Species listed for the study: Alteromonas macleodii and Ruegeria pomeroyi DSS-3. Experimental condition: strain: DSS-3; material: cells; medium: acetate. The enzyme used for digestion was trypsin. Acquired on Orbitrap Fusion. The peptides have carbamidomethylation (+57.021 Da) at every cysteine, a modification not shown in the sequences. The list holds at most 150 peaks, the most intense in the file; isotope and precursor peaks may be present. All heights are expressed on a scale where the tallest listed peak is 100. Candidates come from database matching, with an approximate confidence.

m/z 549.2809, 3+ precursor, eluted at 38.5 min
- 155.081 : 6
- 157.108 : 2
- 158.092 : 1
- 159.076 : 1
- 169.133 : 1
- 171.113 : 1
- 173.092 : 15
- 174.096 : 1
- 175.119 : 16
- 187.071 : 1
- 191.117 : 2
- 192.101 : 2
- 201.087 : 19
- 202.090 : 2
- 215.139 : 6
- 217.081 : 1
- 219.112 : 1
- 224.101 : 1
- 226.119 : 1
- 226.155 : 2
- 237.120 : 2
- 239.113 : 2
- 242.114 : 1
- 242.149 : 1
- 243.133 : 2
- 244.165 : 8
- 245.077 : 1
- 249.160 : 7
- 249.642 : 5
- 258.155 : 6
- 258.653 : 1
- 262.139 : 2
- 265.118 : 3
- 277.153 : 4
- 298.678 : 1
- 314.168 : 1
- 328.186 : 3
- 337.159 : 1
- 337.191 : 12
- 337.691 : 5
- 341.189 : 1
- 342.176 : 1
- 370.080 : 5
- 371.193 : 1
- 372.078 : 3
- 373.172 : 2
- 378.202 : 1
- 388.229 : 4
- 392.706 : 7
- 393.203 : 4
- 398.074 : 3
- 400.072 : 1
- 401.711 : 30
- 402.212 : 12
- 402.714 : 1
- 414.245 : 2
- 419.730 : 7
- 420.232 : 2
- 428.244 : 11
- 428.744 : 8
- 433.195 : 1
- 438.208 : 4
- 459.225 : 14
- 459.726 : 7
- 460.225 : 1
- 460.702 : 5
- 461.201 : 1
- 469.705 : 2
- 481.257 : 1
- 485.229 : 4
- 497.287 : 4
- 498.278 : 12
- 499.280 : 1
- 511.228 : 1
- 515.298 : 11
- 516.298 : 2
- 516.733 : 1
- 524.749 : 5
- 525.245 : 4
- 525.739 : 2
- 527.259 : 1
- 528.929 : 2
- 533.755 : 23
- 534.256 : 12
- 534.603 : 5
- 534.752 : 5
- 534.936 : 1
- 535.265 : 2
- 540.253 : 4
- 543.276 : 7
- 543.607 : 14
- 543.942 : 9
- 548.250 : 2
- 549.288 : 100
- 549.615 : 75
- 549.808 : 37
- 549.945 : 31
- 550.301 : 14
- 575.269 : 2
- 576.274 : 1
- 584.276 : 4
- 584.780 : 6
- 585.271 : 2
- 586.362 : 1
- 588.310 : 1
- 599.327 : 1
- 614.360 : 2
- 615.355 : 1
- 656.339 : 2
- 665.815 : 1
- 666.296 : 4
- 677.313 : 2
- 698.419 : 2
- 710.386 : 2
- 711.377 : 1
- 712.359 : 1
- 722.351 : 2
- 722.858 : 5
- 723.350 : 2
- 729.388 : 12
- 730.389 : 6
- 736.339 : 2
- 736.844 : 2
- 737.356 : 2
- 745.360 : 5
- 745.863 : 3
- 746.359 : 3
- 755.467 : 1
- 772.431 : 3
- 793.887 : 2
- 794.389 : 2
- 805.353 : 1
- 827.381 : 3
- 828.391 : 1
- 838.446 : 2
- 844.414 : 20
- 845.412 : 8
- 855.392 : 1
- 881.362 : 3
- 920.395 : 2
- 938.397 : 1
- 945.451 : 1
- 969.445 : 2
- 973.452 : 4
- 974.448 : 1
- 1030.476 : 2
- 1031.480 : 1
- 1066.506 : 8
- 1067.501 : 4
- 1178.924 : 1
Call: RGSITVDDEGTPSRR (prob. 99%)
PTMs: none; Molecular formula: C65H112N24O26; Precursor mass error: +1.8 ppm; Taxon: Ruegeria pomeroyi; Observed mass: 1644.821 Da; Residues the ladder does not order: G2-I4, P12-R14
Annotated peaks: y1 = 175.12; y4++ = 258.16; y6++ = 337.19; y7++ = 401.71; y8++ = 459.23; y9++ = 516.73; y14++ = 745.36; b4 = 414.25; b5 = 515.30; b6 = 614.36; b7 = 729.39; b8 = 844.41; b9 = 973.45; b10 = 1030.48; y1-H2O = 157.11; y1-NH3 = 158.09; y4-NH3 = 498.28; y4-NH3++ = 249.64; y5-NH3 = 599.33; y6-H2O++ = 328.19; y7-H2O++ = 392.71; b5-H2O = 497.29; b6-H2O++ = 298.68; b7-H2O = 711.38; b7-NH3 = 712.36; b8-NH3 = 827.38; a6 = 586.36; prec-H2O+++ = 543.28; prec-NH3+++ = 543.61; internal GT = 159.08; internal EG = 187.07; internal IT = 215.14; internal DE-CO = 217.08; internal DE = 245.08; y6++ iso1 = 337.69; y7-H2O++ iso1 = 393.20; y7++ iso1 = 402.21; y7++ iso2 = 402.71; y8++ iso1 = 459.73; y8++ iso2 = 460.23; y4-NH3 iso1 = 499.28; b5 iso1 = 516.30; prec-NH3+++ iso1 = 543.94; b7 iso1 = 730.39; y14++ iso1 = 745.86; y14++ iso2 = 746.36; b8-NH3 iso1 = 828.39; b8 iso1 = 845.41; b9 iso1 = 974.45; b10 iso1 = 1031.48
Probable second peptide in the scan: AELYTPGGGRDHQDK/3 at m/z 548.60, with b2 = 201.09; y2 = 262.14; b3 = 314.17; y4 = 527.26; y9 = 969.45; y10 = 1066.51